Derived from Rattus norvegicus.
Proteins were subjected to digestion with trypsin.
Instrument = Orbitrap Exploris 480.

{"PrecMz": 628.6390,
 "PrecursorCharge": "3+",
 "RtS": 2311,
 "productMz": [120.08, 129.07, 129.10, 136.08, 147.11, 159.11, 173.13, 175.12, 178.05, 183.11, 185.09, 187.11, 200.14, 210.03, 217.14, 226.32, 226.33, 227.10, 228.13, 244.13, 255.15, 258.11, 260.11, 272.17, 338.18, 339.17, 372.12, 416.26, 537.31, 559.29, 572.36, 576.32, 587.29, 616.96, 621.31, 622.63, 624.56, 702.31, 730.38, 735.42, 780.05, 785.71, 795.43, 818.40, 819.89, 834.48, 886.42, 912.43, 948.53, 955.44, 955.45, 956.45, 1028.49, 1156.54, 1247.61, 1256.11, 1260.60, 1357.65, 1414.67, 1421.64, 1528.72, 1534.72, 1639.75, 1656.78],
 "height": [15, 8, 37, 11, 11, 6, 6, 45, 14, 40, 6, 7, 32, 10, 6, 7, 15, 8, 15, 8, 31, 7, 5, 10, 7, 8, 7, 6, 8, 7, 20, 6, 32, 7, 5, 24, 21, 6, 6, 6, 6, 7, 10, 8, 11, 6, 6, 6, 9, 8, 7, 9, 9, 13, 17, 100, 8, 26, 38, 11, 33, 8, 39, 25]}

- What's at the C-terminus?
  Arginine (R)

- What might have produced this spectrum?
  QVQNGPSPEEMDIQRR
Match confidence: very high, 99%
Not ruled out: none close

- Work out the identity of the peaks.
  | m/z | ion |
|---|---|
| 175.12 | y1 |
| 1639.75 | y14-NH3 |
| 1414.67 | y12 |
| 1528.72 | y13 |
| 587.29 | y9^2+ |
| 200.14 | a2 |
| 1357.65 | y11 |
| 1656.78 | y14 |
| 622.63 | p-H2O^3+ |
| 572.36 | y4 |
| 228.13 | b2 |
| 1156.54 | y9-NH3 |
| 819.89 | y14-H2O^2+ |
| 339.17 | b3-NH3 |
| 1260.60 | y10 |
| 338.18 | b3-H2O |

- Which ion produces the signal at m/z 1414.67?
  The ion observed at m/z 1414.67 is y12. It represents the last 12 residues (GPSPEEMDIQRR), charge 1+.

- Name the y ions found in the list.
  y1, y4, y9, y10, y11, y12, y13 and y14.

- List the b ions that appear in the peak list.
  b2.

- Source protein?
  Ena/VASP-like protein (Evl, O08719), residues 130 to 145 (shared; other genes: 1).